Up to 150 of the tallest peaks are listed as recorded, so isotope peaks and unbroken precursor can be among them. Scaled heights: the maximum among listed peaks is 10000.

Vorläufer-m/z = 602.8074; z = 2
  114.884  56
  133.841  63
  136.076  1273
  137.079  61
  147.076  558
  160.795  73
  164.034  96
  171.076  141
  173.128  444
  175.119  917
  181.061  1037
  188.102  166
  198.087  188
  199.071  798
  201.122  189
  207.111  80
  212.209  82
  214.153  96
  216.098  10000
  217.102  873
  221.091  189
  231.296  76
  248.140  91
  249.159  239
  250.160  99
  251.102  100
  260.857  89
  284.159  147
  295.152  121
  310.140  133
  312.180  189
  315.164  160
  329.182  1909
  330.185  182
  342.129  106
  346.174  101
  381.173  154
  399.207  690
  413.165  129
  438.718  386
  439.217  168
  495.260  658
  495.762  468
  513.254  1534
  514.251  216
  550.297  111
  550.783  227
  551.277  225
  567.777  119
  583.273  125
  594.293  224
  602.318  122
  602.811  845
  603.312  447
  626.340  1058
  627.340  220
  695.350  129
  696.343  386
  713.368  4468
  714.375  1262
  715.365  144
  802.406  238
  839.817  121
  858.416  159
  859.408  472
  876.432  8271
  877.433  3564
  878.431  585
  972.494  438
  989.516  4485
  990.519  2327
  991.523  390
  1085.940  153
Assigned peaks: y1+ 175.119 | y2+ 312.180 | y3+ 399.207 | y4+ 513.254 | y5+ 626.340 | y6+ 713.368 | y7+ 876.432 | y7++ 438.718 | y8+ 989.516 | y8++ 495.260 | b2+ 216.098 | b3+ 329.182 | y2-NH3+ 295.152 | y6-H2O+ 695.350 | y6-NH3+ 696.343 | y7-H2O+ 858.416 | y7-NH3+ 859.408 | y8-NH3+ 972.494 | y9-NH3++ 550.783 | b2-H2O+ 198.087 | b2-NH3+ 199.071 | a2+ 188.102 | parent-NH3++ 594.293 | parent++ 602.811 | int SL-CO 173.128 | int SL 201.122 | int YS 251.102 | int SLN 315.164 | immonium Y 136.076 | immonium Y M+1 137.079 | b2+ M+1 217.102 | b3+ M+1 330.185 | y7++ M+1 439.217 | y8++ M+1 495.762 | parent++ M+1 603.312 | y5+ M+1 627.340 | y6+ M+1 714.375 | y7+ M+1 877.433 | y7+ M+2 878.431 | y8+ M+1 990.519 | y8+ M+2 991.523
Potential peptides:
- SQIYSLNSHR (prob. 99%)
Modifications: none; Molecular formula: C51H81N17O17; Monoisotopic mass: 1203.5996 Da; Intensity explained: 90%; Cleavages seen: 8 of 9; Stretches of unproven order: S1-Q2

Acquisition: Derived from Homo sapiens. Fragmentation = HCD.